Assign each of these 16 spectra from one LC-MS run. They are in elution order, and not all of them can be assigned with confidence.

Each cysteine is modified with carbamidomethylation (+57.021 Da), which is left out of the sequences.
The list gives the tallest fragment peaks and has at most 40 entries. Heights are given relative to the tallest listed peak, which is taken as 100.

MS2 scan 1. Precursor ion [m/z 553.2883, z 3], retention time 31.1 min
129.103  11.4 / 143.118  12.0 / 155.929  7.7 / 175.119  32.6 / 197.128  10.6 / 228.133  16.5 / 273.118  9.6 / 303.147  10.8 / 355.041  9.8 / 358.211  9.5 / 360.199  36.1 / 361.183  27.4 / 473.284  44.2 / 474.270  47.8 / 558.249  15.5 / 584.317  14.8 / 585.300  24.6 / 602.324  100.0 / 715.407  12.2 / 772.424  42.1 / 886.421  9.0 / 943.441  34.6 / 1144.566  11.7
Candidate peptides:
* INSAKDDAAGLQIAN[Deamidated]R	0.80
* INSAKDDAAGLQ[Deamidated]IANR	0.15
Too few site-determining ions to place the modification firmly.
Identified fragments (first sequence):
602.32 y5
474.27 y4
772.42 y7
943.44 b10
175.12 y1
361.18 y3
585.30 y5-NH3
228.13 b2
715.41 y6
1144.57 y11
273.12 y2-NH3
358.21 y6²⁺
886.42 b9

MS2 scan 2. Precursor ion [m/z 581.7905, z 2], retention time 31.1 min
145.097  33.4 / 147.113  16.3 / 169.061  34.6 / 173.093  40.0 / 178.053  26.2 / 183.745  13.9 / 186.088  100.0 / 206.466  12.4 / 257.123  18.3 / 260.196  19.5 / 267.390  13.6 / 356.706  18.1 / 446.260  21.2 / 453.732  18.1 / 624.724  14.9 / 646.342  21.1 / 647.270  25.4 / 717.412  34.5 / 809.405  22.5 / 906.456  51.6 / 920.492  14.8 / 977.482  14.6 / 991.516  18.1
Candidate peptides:
* GQAPYDAAQ[Deamidated]IK	0.95
Formula: C51H79N13O18
Bond coverage: 6 of 10
Identified fragments:
186.09 b2
906.46 y8
169.06 b2-NH3
647.27 internal PYDAAQ[Deamidated]
809.41 y7
646.34 y6
260.20 y2
257.12 b3
453.73 y8²⁺
147.11 y1
977.48 y9

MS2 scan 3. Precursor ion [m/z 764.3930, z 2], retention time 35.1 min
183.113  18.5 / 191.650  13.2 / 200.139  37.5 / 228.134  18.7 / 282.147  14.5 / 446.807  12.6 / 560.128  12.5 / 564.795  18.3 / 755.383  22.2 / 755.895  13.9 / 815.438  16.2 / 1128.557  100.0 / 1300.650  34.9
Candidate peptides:
* QVATPSEAQ[Deamidated]QLAQR	0.20
* QVATPSEAQQ[Deamidated]LAQR	0.20
* QVATPSEAQQLAQ[Deamidated]R	0.15
* something else	0.45
Too few site-determining ions to place the modification firmly.
Identified fragments (first sequence):
1128.56 y10
200.14 a2
1300.65 y12
755.38 prec-H2O²⁺
228.13 b2
815.44 y7
282.15 b3-NH3

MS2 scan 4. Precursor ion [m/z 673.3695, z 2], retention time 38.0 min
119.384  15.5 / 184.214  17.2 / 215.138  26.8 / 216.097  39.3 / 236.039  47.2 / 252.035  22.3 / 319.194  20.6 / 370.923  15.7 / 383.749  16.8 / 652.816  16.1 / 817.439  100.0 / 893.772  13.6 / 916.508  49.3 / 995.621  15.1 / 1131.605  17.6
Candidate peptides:
* LTSQVN[Deamidated]GLNVATK	0.75
* LTSQVNGLN[Deamidated]VATK	0.10
* something else	0.15
Too few site-determining ions to place the modification firmly.
Identified fragments (first sequence):
817.44 y8
916.51 y9
216.10 internal SQ
215.14 b2
319.19 y3
1131.61 y11

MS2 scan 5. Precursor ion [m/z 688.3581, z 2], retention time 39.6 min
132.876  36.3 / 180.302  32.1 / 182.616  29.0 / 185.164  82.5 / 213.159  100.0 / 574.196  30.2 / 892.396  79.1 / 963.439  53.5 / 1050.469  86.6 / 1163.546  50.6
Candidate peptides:
* VLLSASDEQ[Deamidated]GVTR	0.80
* something else	0.20
Identified fragments:
213.16 b2
1050.47 y10
185.16 a2
892.40 y8
963.44 y9
1163.55 y11

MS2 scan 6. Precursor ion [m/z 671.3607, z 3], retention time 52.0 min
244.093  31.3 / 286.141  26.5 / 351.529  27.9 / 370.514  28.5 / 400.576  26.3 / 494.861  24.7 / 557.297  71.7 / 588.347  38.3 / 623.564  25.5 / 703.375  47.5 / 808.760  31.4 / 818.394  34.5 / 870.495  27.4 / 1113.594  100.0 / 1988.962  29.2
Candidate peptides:
* VTDQLQTLPVVDN[Deamidated]DKVAR	0.90
Formula: C86H146N24O31
Bond coverage: 5 of 17
Protein: Negative regulator of flagellin synthesis (flgM, G3XCL4)
Position in protein: 62-79
Organism: Pseudomonas aeruginosa
Identified fragments:
1113.59 y10
557.30 b5
703.38 y6
588.35 y5
818.39 y7
244.09 internal DQ

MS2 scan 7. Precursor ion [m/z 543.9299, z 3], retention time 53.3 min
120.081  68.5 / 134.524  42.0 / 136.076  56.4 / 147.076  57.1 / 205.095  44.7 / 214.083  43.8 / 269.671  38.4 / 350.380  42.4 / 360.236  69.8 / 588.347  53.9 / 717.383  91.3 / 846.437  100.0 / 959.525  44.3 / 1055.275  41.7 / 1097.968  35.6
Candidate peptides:
* SSGFYELEQ[Deamidated]LDGKR	0.90
Formula: C71H108N18O26
Bond coverage: 5 of 13
Identified fragments:
846.44 y7
717.38 y6
360.24 y3
120.08 immonium F
147.08 a2
136.08 immonium Y
588.35 y5
959.53 y8
214.08 b3-H2O

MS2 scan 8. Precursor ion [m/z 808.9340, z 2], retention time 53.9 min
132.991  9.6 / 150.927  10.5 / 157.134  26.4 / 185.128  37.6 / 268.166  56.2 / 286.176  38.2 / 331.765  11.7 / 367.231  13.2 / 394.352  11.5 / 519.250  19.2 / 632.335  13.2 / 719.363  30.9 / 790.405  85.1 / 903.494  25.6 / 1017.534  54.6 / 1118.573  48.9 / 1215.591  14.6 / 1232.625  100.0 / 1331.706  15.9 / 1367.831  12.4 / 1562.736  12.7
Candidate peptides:
* ALTVNTNIASLNTQ[Deamidated]R	0.65
* ALTVNTNIASLN[Deamidated]TQR	0.30
Too few site-determining ions to place the modification firmly.
Identified fragments (first sequence):
1232.63 y11
790.41 y7
268.17 b3-H2O
1017.53 y9
1118.57 y10
286.18 b3
185.13 b2
719.36 y6
157.13 a2
903.49 y8
519.25 y4
1331.71 y12
1215.59 y11-NH3
367.23 b4-H2O
632.34 y5

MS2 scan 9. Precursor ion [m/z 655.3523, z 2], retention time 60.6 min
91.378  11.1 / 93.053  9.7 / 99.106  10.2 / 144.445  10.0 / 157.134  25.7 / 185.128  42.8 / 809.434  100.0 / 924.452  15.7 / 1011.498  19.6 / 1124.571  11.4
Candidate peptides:
* IALSDPYFVQR as its M+1 isotope	0.90
Formula: C61H93N15O17
Bond coverage: 4 of 10
Identified fragments:
809.43 y6
185.13 b2
157.13 a2
1011.50 y8
924.45 y7
1124.57 y9

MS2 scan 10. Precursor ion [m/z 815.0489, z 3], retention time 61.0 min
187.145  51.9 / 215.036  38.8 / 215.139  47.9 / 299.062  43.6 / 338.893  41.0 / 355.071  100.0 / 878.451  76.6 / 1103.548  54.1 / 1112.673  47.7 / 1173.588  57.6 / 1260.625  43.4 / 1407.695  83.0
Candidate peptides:
* LTGDDATM[Oxidation]NVFSAGYTYDLSKR as its M+2 isotope	0.60
* something else	0.40
Identified fragments:
1407.70 y12
1173.59 y10
187.15 a2
215.14 b2
1260.63 y11

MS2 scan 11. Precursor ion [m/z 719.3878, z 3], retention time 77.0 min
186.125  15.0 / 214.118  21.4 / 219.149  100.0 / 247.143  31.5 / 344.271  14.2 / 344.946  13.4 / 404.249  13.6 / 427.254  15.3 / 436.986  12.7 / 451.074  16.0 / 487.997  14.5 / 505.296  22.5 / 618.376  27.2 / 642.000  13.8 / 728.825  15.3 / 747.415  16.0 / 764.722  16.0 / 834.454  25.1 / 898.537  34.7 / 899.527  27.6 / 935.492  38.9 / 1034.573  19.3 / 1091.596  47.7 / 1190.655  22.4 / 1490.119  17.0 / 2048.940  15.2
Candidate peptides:
* FVEAYN[Deamidated]KLVGVTSELTGVTK	0.80
* FVEAYNKLVGVTSELTGVTK as its M+1 isotope	0.05
Either deamidation, or the instrument picked a heavier isotope.
Identified fragments (first sequence):
219.15 a2
1091.60 y11
935.49 y9
247.14 b2
618.38 y6
834.45 y8
505.30 y5
1190.66 y12
1034.57 y10
747.42 y7
404.25 y4

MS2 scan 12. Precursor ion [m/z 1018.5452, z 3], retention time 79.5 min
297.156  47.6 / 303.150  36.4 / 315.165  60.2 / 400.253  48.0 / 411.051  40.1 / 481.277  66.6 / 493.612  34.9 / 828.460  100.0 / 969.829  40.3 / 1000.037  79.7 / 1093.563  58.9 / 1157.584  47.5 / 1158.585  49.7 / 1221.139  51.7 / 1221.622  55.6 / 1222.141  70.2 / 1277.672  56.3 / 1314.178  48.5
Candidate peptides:
* SIGGIALQQWGTTGGAASQLVLDASPELRR as its M+1 isotope	0.55
* something else	0.45
Identified fragments:
828.46 y7
1000.04 y20²⁺
481.28 b6-H2O
315.17 b4
1093.56 b11-H2O
1277.67 y24²⁺
1221.14 y23²⁺
297.16 b4-H2O

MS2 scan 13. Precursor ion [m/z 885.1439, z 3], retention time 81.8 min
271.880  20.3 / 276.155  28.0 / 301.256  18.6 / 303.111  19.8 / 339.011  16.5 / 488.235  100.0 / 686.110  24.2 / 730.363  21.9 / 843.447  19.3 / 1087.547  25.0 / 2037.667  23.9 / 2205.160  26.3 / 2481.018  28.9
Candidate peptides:
* IASGEM[Oxidation]LGKDQPVILQLLEIPDEK as its M+1 isotope	0.60
* something else	0.40
Identified fragments:
488.24 y4
276.16 y2
730.36 y6
843.45 y7

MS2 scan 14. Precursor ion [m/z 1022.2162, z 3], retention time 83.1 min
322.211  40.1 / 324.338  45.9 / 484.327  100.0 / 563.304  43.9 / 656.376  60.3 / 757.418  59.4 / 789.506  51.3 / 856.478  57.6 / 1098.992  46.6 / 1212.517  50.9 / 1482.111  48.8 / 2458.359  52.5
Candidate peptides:
* AVAERELAEDLANAGVATEVVVVTGDPLVR as its M+1 isotope	0.55
* something else	0.45
Identified fragments:
484.33 y4
656.38 y6
757.42 y7
856.48 y8

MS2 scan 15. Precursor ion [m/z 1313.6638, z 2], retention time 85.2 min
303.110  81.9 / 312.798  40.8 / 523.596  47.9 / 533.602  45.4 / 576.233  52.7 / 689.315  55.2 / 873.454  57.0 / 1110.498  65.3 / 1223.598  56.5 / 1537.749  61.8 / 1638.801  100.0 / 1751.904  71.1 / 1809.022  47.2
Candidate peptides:
* AM[Oxidation]LEDIAILTGGTVISEETGMSLEK as its M+2 isotope	0.90
Formula: C111H190N26O42S2
Bond coverage: 7 of 24
Protein: Chaperonin GroEL (groL, A0A2T5CXS4)
Position in protein: 287-311
Organism: Alcaligenes xylosoxydans
Identified fragments:
1638.80 y16
1751.90 y17
1110.50 y10
1537.75 y15
873.45 b8
1223.60 y11
689.32 b6
576.23 b5

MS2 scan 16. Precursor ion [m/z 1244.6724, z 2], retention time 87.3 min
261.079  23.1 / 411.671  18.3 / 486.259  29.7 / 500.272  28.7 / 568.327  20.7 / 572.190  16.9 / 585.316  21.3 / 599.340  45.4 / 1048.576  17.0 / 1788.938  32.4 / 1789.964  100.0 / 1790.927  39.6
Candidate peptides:
* AITDVVVPQLSESVSEATLLTWK as its M+2 isotope	0.60
* something else	0.40
Identified fragments:
599.34 b6
1788.94 y16
500.27 b5
1048.58 y9

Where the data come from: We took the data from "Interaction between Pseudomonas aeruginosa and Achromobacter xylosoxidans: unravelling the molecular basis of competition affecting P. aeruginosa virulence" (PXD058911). Species listed for the study: Pseudomonas aeruginosa and Achromobacter xylosoxidans. The study examines how interaction with Achromobacter xylosoxidans reduces the virulence of Pseudomonas aeruginosa, using label-free proteomics. Proteolytic enzyme: trypsin. Source instrument: Q Exactive HF.